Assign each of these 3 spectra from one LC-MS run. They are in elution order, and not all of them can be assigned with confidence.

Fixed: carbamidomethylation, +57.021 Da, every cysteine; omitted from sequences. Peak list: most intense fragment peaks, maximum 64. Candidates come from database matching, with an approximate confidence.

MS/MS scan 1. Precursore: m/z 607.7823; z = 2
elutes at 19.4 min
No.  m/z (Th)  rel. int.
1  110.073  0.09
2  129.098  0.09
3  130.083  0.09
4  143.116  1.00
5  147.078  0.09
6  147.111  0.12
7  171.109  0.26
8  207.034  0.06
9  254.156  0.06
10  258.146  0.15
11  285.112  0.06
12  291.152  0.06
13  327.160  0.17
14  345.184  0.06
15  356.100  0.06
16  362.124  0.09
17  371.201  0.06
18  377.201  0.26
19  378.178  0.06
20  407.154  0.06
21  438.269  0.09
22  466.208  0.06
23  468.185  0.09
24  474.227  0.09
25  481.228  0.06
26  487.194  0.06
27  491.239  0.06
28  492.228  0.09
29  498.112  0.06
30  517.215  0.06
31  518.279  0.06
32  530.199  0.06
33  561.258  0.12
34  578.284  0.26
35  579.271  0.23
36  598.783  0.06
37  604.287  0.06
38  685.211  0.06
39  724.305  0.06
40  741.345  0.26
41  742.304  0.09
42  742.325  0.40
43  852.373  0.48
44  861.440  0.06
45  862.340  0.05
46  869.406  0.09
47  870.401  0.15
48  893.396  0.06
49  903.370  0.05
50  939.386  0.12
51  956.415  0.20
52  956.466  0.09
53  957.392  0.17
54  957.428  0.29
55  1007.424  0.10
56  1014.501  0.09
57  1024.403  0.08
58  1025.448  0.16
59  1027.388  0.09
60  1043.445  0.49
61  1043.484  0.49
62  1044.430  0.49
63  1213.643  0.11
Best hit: no confident match

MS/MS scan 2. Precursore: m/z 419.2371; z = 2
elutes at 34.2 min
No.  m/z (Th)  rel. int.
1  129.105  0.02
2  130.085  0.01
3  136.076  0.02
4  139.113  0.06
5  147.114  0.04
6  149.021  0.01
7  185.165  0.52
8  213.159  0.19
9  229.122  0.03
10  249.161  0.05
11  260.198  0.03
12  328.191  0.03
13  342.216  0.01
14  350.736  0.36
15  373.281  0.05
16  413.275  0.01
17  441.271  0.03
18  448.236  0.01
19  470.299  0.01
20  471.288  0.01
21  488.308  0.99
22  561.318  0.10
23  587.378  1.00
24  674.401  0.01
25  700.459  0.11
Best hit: SYVDLLK
Posterior probability: 95%
Not ruled out: none found
Calculated monoisotopic mass: 836.4644 Da
Labelled peaks:
ion	m/z
y_1	147.114
y_2	260.198
y_3	373.281
y_4	488.308
y_5	587.378
y_1-NH3	130.085
y_4-H2O	470.299
y_4-NH3	471.288
internal VDLL	441.271
immonium Y	136.076

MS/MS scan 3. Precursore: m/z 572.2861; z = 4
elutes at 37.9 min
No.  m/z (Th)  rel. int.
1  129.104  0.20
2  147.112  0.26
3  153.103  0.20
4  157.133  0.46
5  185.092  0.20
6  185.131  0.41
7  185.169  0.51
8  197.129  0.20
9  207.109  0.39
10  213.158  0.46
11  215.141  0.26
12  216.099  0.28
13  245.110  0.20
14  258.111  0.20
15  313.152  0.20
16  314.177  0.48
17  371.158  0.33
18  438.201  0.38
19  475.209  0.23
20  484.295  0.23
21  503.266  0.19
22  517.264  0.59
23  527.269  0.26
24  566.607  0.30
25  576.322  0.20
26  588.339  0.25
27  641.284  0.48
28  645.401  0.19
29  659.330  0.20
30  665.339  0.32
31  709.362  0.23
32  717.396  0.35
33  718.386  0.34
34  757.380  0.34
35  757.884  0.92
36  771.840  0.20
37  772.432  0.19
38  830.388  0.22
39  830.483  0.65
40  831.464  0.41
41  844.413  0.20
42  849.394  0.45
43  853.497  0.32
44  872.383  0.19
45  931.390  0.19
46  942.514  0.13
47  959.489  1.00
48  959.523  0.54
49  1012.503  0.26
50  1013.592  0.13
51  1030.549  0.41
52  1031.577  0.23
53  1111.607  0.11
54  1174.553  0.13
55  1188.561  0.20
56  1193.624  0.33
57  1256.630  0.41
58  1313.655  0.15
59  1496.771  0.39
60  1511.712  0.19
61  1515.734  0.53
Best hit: no confident match

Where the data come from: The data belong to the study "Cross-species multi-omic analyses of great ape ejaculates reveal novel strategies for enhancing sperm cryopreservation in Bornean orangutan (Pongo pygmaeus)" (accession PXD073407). Species in the dataset: Pan troglodytes and Pongo pygmaeus. The proteins underwent trypsin digestion. MS used: Orbitrap Fusion.